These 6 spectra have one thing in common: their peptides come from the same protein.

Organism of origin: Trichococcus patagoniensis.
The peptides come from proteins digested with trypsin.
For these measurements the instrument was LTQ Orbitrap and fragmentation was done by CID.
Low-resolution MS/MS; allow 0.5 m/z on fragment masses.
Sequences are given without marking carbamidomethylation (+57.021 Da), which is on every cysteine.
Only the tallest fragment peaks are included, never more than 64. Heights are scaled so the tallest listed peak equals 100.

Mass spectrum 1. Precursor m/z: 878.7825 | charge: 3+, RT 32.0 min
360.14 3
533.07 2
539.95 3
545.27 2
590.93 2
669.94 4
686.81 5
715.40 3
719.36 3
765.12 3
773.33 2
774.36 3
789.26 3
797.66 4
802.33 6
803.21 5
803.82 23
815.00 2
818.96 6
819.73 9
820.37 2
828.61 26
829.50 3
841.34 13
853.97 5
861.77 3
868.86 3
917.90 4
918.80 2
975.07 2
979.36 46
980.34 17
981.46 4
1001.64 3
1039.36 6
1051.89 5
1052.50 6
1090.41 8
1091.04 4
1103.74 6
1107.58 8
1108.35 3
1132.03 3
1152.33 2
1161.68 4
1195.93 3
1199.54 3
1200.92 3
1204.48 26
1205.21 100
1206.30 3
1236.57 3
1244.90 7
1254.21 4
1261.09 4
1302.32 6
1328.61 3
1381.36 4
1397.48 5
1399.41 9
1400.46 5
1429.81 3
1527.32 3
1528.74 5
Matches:
* IISDEEIKETVAAKQPYGEWAEK (very strong, 99%)
Fragment ions:
979.36 y8
828.61 b15 2+
1204.48 y21 2+
803.82 y21 3+
980.34 y8 iso1
841.34 y22 3+
819.73 b15-H2O 2+ or b15-NH3 2+
1399.41 b13
1090.41 y9-NH3
1107.58 y9
1103.74 y19 2+
1400.46 b13 iso1
853.97 y15 2+
917.90 y16 2+
1261.09 y22 2+
789.26 y14 2+
719.36 y6
1328.61 b12
533.07 y4

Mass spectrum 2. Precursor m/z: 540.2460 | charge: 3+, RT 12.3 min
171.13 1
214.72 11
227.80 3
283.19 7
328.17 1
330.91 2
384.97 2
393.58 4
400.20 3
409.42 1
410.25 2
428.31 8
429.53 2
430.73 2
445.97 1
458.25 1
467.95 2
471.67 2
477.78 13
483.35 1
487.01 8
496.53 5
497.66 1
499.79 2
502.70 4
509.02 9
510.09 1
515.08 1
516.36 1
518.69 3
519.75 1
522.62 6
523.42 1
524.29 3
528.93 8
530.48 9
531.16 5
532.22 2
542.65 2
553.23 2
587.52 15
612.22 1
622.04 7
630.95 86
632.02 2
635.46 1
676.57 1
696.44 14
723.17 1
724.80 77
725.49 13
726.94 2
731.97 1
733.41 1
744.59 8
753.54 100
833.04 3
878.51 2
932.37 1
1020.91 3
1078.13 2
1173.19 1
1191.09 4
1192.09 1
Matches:
* LGGMSNSGEGGEDPRR (very strong, 99%)
Fragment ions:
753.54 y15 2+
630.95 y12 2+
724.80 y14 2+
587.52 y11 2+ or b13-H2O 2+
696.44 y13 2+
477.78 y9-H2O 2+ or y14-H2O 3+
214.72 y3 2+
530.48 y10 2+
428.31 y3
487.01 y9 2+
502.70 y15 3+

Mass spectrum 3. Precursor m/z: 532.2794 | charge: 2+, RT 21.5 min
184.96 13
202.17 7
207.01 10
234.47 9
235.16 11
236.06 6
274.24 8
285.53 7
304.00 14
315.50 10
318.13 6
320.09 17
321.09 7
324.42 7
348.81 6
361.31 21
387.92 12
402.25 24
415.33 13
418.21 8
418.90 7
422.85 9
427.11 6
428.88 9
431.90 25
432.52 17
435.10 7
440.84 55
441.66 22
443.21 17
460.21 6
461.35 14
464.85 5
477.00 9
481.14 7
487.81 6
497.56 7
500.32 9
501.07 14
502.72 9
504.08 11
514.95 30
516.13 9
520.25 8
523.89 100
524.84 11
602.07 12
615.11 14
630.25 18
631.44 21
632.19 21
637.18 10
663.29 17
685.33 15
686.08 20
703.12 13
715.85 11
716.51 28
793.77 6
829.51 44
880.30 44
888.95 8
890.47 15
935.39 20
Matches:
* AYINGIAGER (very strong, 99%)
Fragment ions:
829.51 y8
716.51 y7
361.31 y3
432.52 y4
685.33 b7-H2O
304.00 y2
415.33 y8 2+ or y4-NH3
235.16 b2

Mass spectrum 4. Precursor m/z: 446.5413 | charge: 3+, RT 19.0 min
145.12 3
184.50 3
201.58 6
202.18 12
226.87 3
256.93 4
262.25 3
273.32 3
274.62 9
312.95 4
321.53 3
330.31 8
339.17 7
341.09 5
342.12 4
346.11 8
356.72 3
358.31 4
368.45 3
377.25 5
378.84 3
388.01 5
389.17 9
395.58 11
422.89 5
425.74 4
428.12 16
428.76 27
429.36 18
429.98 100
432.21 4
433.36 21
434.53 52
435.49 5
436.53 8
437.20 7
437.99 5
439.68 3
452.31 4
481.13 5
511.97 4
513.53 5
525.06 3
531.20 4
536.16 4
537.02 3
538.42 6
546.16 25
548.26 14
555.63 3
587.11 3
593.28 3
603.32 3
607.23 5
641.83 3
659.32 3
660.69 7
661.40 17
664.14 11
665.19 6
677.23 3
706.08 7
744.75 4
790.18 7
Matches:
* RFELDENGDSR (very strong, 99%)
Fragment ions:
434.53 y4
546.16 b4
433.36 b3
661.40 b5
548.26 y5
395.58 b6 2+
274.62 y5 2+
435.49 y4 iso1
377.25 y3
262.25 y2
677.23 y6

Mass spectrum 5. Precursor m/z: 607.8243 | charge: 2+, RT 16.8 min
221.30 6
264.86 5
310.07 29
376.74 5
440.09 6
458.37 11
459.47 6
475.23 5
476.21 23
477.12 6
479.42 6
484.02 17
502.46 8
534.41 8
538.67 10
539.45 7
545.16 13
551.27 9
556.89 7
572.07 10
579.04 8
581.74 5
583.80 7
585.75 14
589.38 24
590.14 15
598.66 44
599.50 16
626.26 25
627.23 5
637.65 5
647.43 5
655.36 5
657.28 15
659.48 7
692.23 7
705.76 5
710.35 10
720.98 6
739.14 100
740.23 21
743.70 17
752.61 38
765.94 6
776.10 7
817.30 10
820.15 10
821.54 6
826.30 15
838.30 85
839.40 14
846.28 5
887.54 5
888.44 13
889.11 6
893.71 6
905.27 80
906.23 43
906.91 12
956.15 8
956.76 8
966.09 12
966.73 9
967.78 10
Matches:
* FTKVISNDYK (very strong, 99%)
Fragment ions:
739.14 y6
838.30 y7
905.27 b8
598.66 precursor-H2O 2+
906.23 b8 iso1
310.07 y2
626.26 y5
589.38 b5
476.21 b4
740.23 y6 iso1
839.40 y7 iso1
888.44 b8-NH3
458.37 b4-H2O
477.12 b4 iso1
627.23 y5 iso1

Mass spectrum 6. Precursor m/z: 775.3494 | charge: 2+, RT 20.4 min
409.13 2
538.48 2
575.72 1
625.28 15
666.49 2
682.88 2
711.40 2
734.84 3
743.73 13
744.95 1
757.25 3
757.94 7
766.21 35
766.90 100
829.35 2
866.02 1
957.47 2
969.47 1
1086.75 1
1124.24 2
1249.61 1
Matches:
* QGDYEQYKEFSR (very strong, 99%)
Fragment ions:
766.21 precursor-H2O 2+
625.28 y9 2+
957.47 y7
711.40 y11 2+
682.88 y10 2+
666.49 y5
538.48 y4

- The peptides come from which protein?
  Glutamate synthase (NADH) large subunit (C8U37_10539, A0A2T5IMV9).